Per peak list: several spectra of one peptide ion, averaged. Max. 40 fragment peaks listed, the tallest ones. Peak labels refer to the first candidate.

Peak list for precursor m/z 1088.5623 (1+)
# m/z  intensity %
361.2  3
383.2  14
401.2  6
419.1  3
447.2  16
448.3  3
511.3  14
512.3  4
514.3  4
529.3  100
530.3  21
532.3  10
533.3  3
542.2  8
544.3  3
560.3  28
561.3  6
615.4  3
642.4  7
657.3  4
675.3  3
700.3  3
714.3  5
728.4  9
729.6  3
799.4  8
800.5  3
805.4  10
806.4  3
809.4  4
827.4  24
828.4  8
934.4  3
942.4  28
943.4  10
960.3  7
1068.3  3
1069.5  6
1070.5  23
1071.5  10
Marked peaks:
529.3	y5
942.4	b9
560.3	b5
827.4	b8
1070.5	parent-H2O
530.3	y5 M+1
447.2	b4
511.3	y5-H2O
943.4	b9 M+1
532.3	a5
805.4	y7
728.4	b7
828.4	b8 M+1
799.4	a8
642.4	y6
561.3	b5 M+1
809.4	b8-H2O
512.3	y5-H2O M+1
806.4	y7 M+1
729.6	b7 M+1
448.3	b4 M+1
Peptide candidates:
#1 PGEYIPAVDK (99%)
Elemental formula: C50H77N11O16; Monoisotopic mass: 1087.5550 Da; Matched intensity: 78%; Order not shown by the fragments: P1-E3, P6-A7

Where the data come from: The analysed material came from Escherichia coli. Fragmentation by CID. Fragments were measured at unit resolution, so match them within 0.5 m/z.